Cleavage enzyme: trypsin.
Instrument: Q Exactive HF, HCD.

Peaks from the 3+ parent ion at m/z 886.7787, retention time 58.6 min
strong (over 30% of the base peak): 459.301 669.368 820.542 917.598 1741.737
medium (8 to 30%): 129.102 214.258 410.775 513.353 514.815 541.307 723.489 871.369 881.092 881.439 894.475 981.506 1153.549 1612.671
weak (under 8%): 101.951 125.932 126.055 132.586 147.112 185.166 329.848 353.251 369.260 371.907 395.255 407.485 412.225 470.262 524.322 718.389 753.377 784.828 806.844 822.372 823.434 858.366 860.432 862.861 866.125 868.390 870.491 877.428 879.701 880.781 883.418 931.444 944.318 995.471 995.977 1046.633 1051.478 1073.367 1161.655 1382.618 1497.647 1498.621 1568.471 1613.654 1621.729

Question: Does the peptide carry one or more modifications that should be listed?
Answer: No.

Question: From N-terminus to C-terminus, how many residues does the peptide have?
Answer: Its length is 25 residues.

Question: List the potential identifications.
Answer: IVRGDQPGASGDNDDDEPPPLPRLK
Match confidence: very strong, 99%

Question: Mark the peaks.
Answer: y1-H2O (129.10); y1 (147.11); a2 (185.17); b3 (369.26); y7++ (410.78); b8++ (412.23); y8++ (459.30); y4 (513.35); y9-H2O++ (514.82); b5 (541.31); b6 (669.37); y6 (723.49); y13++ (753.38); b16++ (806.84); y7 (820.54); b8 (823.43); b17-NH3++ (862.86); b17++ (871.37); p-H2O+++ (880.78); p-NH3+++ (881.09); b9 (894.48); y8 (917.60); b10 (981.51); y19++ (995.47); y19++ M+1 (995.98); y9 (1046.63); b12 (1153.55); y10 (1161.66); b14 (1382.62); b15 (1497.65); b16 (1612.67); b17 (1741.74)

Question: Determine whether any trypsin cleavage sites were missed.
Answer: It contains 2, located after R3 and R23.

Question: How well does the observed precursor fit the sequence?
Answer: The calculated m/z is 886.7755, so the error is +3.7 ppm.